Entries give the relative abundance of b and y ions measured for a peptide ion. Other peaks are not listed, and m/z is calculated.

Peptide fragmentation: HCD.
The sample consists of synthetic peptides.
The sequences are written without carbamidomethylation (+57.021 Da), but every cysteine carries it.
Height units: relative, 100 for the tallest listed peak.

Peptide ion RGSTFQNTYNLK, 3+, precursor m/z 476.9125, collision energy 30
* 147.113: 37.2 (y1)
* 260.197: 12.0 (y2)
* 301.162: 3.9 (b3)
* 374.240: 11.6 (y3)
* 402.210: 100.0 (b4)
* 537.303: 21.6 (y4)
* 549.278: 62.4 (b5)
* 638.351: 18.1 (y5)
* 677.337: 18.7 (b6)
* 752.394: 36.3 (y6)
* 791.379: 7.4 (b7)
* 880.452: 3.9 (y7)

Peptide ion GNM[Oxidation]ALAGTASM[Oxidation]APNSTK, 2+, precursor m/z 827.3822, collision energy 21
* 147.113: 3.9 (y1)
* 172.072: 0.8 (b2)
* 248.160: 5.1 (y2)
* 319.107: 11.8 (b3)
* 335.193: 4.2 (y3)
* 390.144: 19.9 (b4)
* 449.235: 1.3 (y4)
* 503.228: 41.4 (b5)
* 546.288: 40.5 (y5)
* 574.265: 44.6 (b6)
* 617.325: 19.3 (y6)
* 631.287: 9.0 (b7)
* 632.814: 1.5 (y13^2)
* 668.332: 1.5 (y14^2)
* 732.334: 8.6 (b8)
* 741.850: 12.7 (y15^2)
* 764.361: 9.1 (y7)
* 798.871: 1.6 (y16^2)
* 803.372: 12.1 (b9)
* 851.393: 36.0 (y8)
* 890.404: 3.9 (b10)
* 922.430: 29.1 (y9)
* 1023.478: 18.8 (y10)
* 1037.439: 7.8 (b11)
* 1080.499: 100.0 (y11)
* 1108.476: 15.3 (b12)
* 1151.536: 85.3 (y12)
* 1205.529: 0.7 (b13)
* 1264.620: 19.1 (y13)
* 1319.572: 1.8 (b14)
* 1335.657: 10.7 (y14)
* 1406.604: 3.2 (b15)
* 1507.652: 3.1 (b16)

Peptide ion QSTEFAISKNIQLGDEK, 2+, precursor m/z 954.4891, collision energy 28
* 216.098: 10.0 (b2)
* 276.155: 54.6 (y2)
* 446.188: 8.2 (b4)
* 448.204: 42.4 (y4)
* 561.288: 44.8 (y5)
* 622.846: 6.1 (y11^2)
* 664.294: 8.4 (b6)
* 689.346: 25.0 (y6)
* 731.899: 12.0 (y13^2)
* 777.378: 11.9 (b7)
* 802.430: 9.0 (y7)
* 846.944: 26.6 (y15^2)
* 881.436: 8.8 (b16^2)
* 890.460: 10.4 (y16^2)
* 916.473: 33.5 (y8)
* 1044.568: 25.7 (y9)
* 1131.600: 100.0 (y10)
* 1244.684: 40.9 (y11)
* 1315.722: 28.4 (y12)
* 1462.790: 11.4 (y13)
* 1632.823: 10.0 (b15)

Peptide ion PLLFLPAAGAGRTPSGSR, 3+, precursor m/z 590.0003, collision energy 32
* 175.119: 3.8 (y1)
* 211.144: 45.2 (b2)
* 324.228: 19.0 (b3)
* 471.297: 11.5 (b4)
* 473.247: 1.3 (y10^2)
* 503.257: 2.1 (y5)
* 508.765: 1.4 (y11^2)
* 544.284: 1.9 (y12^2)
* 584.381: 2.9 (b5)
* 592.810: 100.0 (y13^2)
* 604.305: 1.7 (y6)
* 649.352: 35.3 (y14^2)
* 722.886: 67.5 (y15^2)
* 779.428: 82.5 (y16^2)
* 835.970: 21.0 (y17^2)
* 1184.613: 1.1 (y13)

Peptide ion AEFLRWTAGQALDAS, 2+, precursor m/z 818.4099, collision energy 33
* 106.050: 9.4 (y1)
* 177.087: 29.8 (y2)
* 201.087: 79.3 (b2)
* 292.114: 14.1 (y3)
* 348.155: 40.6 (b3)
* 405.198: 7.6 (y4)
* 452.737: 6.7 (b7^2)
* 461.239: 7.7 (b4)
* 476.235: 4.1 (y5)
* 488.256: 18.5 (b8^2)
* 516.767: 15.7 (b9^2)
* 580.796: 49.8 (b10^2)
* 616.315: 56.8 (b11^2)
* 617.341: 63.2 (b5)
* 803.420: 23.8 (b6)
* 904.468: 73.4 (b7)
* 975.505: 93.8 (b8)
* 1032.526: 61.1 (b9)
* 1160.585: 100.0 (b10)
* 1175.580: 11.5 (y11)
* 1231.622: 95.7 (b11)
* 1288.664: 3.7 (y12)
* 1344.706: 25.6 (b12)
* 1435.733: 2.7 (y13)
* 1459.733: 23.6 (b13)

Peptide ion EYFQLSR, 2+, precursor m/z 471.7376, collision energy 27
* 175.119: 11.0 (y1)
* 252.150: 3.8 (y4^2)
* 262.151: 55.1 (y2)
* 293.113: 16.9 (b2)
* 325.685: 30.2 (y5^2)
* 375.235: 89.8 (y3)
* 407.216: 2.7 (y6^2)
* 440.182: 1.9 (b3)
* 503.294: 81.1 (y4)
* 568.240: 0.5 (b4)
* 650.362: 100.0 (y5)
* 681.324: 0.5 (b5)
* 813.425: 4.7 (y6)

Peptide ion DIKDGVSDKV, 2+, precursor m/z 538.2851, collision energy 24
* 118.086: 6.4 (y1)
* 229.118: 17.1 (b2)
* 246.181: 16.8 (y2)
* 357.213: 2.8 (b3)
* 361.208: 2.9 (y3)
* 424.230: 61.2 (y8^2)
* 448.240: 10.9 (y4)
* 472.240: 16.4 (b4)
* 479.746: 15.3 (b9^2)
* 480.772: 100.0 (y9^2)
* 604.330: 14.3 (y6)
* 628.330: 9.8 (b6)
* 715.362: 5.5 (b7)
* 719.357: 37.9 (y7)
* 830.389: 29.8 (b8)
* 847.452: 43.6 (y8)
* 958.484: 14.6 (b9)

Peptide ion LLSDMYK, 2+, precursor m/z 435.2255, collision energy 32
* 147.113: 19.2 (y1)
* 227.175: 14.1 (b2)
* 310.176: 45.3 (y2)
* 441.217: 30.3 (y3)
* 556.244: 10.7 (y4)
* 643.276: 100.0 (y5)
* 756.360: 46.0 (y6)

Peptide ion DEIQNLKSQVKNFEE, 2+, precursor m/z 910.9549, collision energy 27
* 148.060: 3.0 (y1)
* 245.077: 100.0 (b2)
* 358.161: 45.8 (b3)
* 424.171: 17.9 (y3)
* 486.219: 25.4 (b4)
* 538.214: 25.3 (y4)
* 600.262: 44.8 (b5)
* 642.351: 7.3 (b11^2)
* 666.309: 85.8 (y5)
* 668.349: 19.0 (y11^2)
* 699.373: 60.5 (b12^2)
* 713.346: 73.9 (b6)
* 732.378: 40.7 (y12^2)
* 765.378: 23.6 (y6)
* 772.907: 58.7 (b13^2)
* 788.920: 58.8 (y13^2)
* 837.428: 73.4 (b14^2)
* 841.441: 3.6 (b7)
* 853.441: 23.4 (y14^2)
* 893.436: 33.6 (y7)
* 928.473: 14.7 (b8)
* 980.468: 56.3 (y8)
* 1056.532: 26.2 (b9)
* 1108.563: 47.5 (y9)
* 1155.600: 47.9 (b10)
* 1221.647: 18.4 (y10)
* 1283.695: 23.1 (b11)
* 1335.690: 22.4 (y11)
* 1463.749: 6.9 (y12)

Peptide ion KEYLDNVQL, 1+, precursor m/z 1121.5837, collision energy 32
* 258.145: 19.2 (b2)
* 260.160: 15.8 (y2)
* 421.208: 20.7 (b3)
* 534.292: 47.7 (b4)
* 649.319: 87.3 (b5)
* 763.362: 29.7 (b6)
* 862.430: 100.0 (b7)
* 990.489: 35.4 (b8)

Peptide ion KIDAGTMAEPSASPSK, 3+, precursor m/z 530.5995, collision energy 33
* 147.113: 5.4 (y1)
* 234.145: 3.4 (y2)
* 242.186: 0.6 (b2)
* 243.140: 0.2 (b5^2)
* 288.653: 0.9 (y6^2)
* 293.663: 0.6 (b6^2)
* 331.198: 31.2 (y3)
* 337.179: 85.3 (y7^2)
* 357.213: 3.1 (b3)
* 359.184: 1.8 (b7^2)
* 394.702: 2.3 (b8^2)
* 418.230: 13.3 (y4)
* 459.223: 0.5 (b9^2)
* 485.272: 2.6 (b5)
* 489.267: 10.4 (y5)
* 507.750: 0.2 (b10^2)
* 576.299: 28.2 (y6)
* 586.320: 23.9 (b6)
* 673.352: 100.0 (y7)
* 717.360: 30.6 (b7)
* 788.397: 24.1 (b8)
* 802.394: 5.3 (y8)
* 873.431: 5.0 (y9)
* 917.440: 10.6 (b9)
* 1004.472: 0.4 (y10)